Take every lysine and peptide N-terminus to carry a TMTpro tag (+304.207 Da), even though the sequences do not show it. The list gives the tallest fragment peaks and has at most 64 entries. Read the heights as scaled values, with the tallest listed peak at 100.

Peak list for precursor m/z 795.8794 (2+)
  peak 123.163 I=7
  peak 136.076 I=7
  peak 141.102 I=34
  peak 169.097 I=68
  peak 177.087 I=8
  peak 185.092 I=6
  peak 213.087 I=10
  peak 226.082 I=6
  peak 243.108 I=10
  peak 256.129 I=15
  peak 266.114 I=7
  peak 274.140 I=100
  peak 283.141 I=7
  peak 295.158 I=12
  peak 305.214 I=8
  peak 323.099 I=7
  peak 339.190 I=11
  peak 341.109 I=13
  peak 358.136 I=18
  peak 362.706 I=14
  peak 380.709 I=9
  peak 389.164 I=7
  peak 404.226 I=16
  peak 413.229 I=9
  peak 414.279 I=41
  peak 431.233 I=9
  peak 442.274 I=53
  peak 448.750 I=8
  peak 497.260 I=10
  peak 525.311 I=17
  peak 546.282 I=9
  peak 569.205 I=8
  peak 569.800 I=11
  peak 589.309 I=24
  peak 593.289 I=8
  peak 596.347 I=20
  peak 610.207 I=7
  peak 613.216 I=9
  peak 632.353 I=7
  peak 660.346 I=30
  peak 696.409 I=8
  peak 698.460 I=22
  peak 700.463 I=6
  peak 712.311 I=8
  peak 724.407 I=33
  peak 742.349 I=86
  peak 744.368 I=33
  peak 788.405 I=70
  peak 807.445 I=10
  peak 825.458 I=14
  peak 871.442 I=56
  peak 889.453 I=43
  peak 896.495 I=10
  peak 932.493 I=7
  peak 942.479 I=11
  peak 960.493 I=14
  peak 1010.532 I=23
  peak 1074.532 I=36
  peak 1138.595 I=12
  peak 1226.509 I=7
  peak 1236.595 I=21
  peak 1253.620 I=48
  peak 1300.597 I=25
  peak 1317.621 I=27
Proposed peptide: HM(ox)AQTANQDPAS, probability 0.99
Calculated mass: 1589.7429 Da | Intensity explained: 70% | Protein match: H(+)/Cl(-) exchange transporter 3 (Clcn3, P51791) | Location: 803-814 | Organism: Mus musculus | Measured neutral mass: 1589.744 Da
Assignments:
| m/z | ion |
|---|---|
| 274.140 | y(3) |
| 788.405 | b(4) |
| 169.097 | internal PA |
| 871.442 | b(5)-H2O |
| 442.274 | b(1) |
| 1253.620 | b(9)-CH4SO |
| 889.453 | b(5) |
| 414.279 | a(1) |
| 1074.532 | b(7) |
| 141.102 | internal PA-CO |
| 724.407 | b(4)-CH4SO |
| 660.346 | b(3) |
| 1317.621 | b(9) |
| 1300.597 | b(9)-NH3 |
| 589.309 | b(2) |
| 1010.532 | b(7)-CH4SO |
| 596.347 | b(3)-CH4SO |
| 358.136 | internal NQD |
| 525.311 | b(2)-CH4SO |
| 256.129 | y(3)-H2O |
| 825.458 | b(5)-CH4SO |
| 960.493 | b(6) |
| 1138.595 | b(8)-CH4SO |
| 942.479 | b(6)-H2O |
| 243.108 | internal NQ |
| 213.087 | internal DP |
| 896.495 | b(6)-CH4SO |
| 593.289 | b(8)-NH3 2+ |
| 305.214 | whole tag |
| 177.087 | y(2) |
| 389.164 | y(4) |
| 932.493 | a(6) |
| 632.353 | a(3) |
| 185.092 | internal DP-CO |

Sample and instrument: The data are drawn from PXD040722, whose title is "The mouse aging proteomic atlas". The sample is from Mus musculus. Experimental condition: strain: C57BL/6J; genotype: wild type; mixed in run: ages 6, 15, 24 and 30 months. enzyme=trypsin. What were the spectra measured on? Orbitrap Fusion Lumos.